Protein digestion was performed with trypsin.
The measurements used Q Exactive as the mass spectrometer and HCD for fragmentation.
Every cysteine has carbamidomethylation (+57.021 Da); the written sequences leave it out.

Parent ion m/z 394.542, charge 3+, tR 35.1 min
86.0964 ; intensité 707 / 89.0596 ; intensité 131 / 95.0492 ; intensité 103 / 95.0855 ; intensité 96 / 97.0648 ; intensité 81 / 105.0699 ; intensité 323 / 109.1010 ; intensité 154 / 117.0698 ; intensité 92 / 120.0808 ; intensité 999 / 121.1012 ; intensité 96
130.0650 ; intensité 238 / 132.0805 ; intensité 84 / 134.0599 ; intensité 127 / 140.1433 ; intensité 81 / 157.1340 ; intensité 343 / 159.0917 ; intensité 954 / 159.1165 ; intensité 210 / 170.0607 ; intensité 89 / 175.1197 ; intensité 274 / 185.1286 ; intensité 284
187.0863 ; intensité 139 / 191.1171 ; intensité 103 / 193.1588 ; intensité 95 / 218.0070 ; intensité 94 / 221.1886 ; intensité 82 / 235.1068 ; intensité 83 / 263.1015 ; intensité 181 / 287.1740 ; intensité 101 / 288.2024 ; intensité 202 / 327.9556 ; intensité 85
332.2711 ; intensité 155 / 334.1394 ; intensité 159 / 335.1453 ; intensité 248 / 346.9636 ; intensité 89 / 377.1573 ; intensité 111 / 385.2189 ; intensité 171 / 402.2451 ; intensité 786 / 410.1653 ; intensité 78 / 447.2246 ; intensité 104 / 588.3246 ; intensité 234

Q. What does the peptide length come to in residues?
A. Peptide length = 9 residues.

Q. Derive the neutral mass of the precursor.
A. Result 1180.604 Da; calc: (m/z − 1.00728) × 3.

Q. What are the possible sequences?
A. LAFDFWNLR
Reliability: 0.99

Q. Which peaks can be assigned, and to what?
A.
86.0964,Imm-L/I
120.0808,Imm-F
157.1340,a2
159.0917,Imm-W
175.1197,y1
185.1286,b2
235.1068,internal-FD-CO
263.1015,internal-FD
288.2024,y2
334.1394,internal-AFD
385.2189,y3-NH3
402.2451,y3
447.2246,b4
588.3246,y4

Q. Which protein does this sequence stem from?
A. Auxin-induced in root cultures protein 12 (AIR12, Q94BT2, Arabidopsis thaliana), residues 126 to 134; number of other genes with the same peptide: 2.

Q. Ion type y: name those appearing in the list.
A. y1, y2, y3 and y4.

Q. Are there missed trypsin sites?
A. The peptide contains none.